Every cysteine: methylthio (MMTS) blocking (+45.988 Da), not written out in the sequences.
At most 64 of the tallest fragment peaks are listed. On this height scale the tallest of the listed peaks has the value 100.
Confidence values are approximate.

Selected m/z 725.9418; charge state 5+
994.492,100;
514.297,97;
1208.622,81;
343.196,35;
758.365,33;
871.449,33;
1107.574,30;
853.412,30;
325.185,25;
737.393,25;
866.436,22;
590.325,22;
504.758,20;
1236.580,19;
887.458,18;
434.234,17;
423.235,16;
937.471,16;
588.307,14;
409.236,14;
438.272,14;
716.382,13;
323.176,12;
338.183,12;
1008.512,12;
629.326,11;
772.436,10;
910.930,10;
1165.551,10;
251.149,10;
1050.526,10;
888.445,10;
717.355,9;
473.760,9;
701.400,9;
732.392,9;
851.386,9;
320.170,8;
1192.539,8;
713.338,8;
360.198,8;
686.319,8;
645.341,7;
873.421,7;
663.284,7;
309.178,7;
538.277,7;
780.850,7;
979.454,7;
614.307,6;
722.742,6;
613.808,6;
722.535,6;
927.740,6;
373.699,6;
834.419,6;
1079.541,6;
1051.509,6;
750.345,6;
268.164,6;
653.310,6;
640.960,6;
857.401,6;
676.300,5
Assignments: 514.297 y4, 629.326 y5 +D, 758.365 y6 +E, 871.449 y7 +I, 1008.512 y8 +H, 504.758 y8^2+, 1079.541 y9 +A, 613.808 y10^2+ +F, 853.412 y14^2+, 910.930 y15^2+ +N(+0.98), 979.454 y16^2+ +H, 653.310 y16^3+, 927.740 y24^3+, 338.183 b3 +SLH, 732.392 b6 +KEH, 423.235 b7^2+ +L, 473.760 b8^2+ +T, 538.277 b9^2+ +E, 640.960 b17^3+, 1208.622 y10-H2O, 320.170 b3-H2O, 722.535 precursor-NH3^5+, 251.149 internal LH, 614.307 y10^2+ iso1, 722.742 precursor-NH3^5+ iso1
Call: SLHKEHLTEGGNM(+15.99)AFHN(+0.98)HLNDFAHIEDPLER
Posterior probability: 0.75
Other possibilities: SLHKEHLTEGGNM(+15.99)AFHNHLN(+0.98)DFAHIEDPLER, probability 0.15
The site of the modification is ambiguous.
From protein: Inorganic phosphate transporter PHO84 (PHO84, P25297) | Location: 15-45 | Taxon: Saccharomyces cerevisiae

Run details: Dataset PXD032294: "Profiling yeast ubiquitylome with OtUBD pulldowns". Sample: Saccharomyces cerevisiae. Sample conditions: material: whole cell lysate, affinity pulldown eluate; medium: YPD; time: mid-exponential phase. Digestion: trypsin. Instrument for these spectra: Q Exactive.